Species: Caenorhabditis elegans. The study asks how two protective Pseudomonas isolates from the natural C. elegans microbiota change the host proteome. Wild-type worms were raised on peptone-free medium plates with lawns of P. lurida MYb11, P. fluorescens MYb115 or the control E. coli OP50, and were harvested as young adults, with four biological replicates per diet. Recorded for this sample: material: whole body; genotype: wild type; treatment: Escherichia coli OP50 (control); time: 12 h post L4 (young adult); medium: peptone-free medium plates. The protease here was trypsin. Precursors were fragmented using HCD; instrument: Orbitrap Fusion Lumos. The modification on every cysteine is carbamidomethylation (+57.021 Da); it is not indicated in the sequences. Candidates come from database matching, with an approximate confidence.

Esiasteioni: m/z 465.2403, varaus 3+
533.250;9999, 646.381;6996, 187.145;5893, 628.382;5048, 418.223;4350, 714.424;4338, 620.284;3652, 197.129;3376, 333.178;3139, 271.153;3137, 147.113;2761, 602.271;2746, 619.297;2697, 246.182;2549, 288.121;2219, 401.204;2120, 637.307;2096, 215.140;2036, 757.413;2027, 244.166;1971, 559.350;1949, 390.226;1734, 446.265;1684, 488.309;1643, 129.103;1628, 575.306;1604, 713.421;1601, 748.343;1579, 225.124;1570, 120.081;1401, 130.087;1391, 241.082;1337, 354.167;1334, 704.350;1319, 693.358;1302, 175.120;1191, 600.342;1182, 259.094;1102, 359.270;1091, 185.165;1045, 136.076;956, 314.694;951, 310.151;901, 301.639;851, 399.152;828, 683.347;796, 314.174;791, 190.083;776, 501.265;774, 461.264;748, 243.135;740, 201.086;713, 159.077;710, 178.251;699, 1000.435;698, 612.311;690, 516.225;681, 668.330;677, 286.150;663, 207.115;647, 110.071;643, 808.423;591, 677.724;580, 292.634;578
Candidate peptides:
- RNFDSQSAELVK (99%)
Molecular formula: C59H96N18O21
Theoretical neutral mass: 1392.6997 Da
Error: -0.5 ppm
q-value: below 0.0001
From protein: DUF148 domain-containing protein (CELE_Y47G6A.15, Q65XX4)
Protein positions: 93-104
Interpreted peaks: y1 = 147.113; y2 = 246.182; y3 = 359.270; y4 = 488.309; y5 = 559.350; y6 = 646.381; b2 = 271.153; b3 = 418.223; b4 = 533.250; b5 = 620.284; b6 = 748.343; y1-H2O = 129.103; y1-NH3 = 130.087; y7-NH3 = 757.413; b4-NH3 = 516.225; b5-H2O = 602.271; b5-H2O²⁺ = 301.639; a3 = 390.226; internal-SA = 159.077; internal-AE = 201.086; internal-EL-CO = 215.140; internal-EL-H2O = 225.124; internal-EL = 243.135; internal-SAE = 288.121; internal-AEL = 314.174; internal-SAEL = 401.204; immonium F = 120.081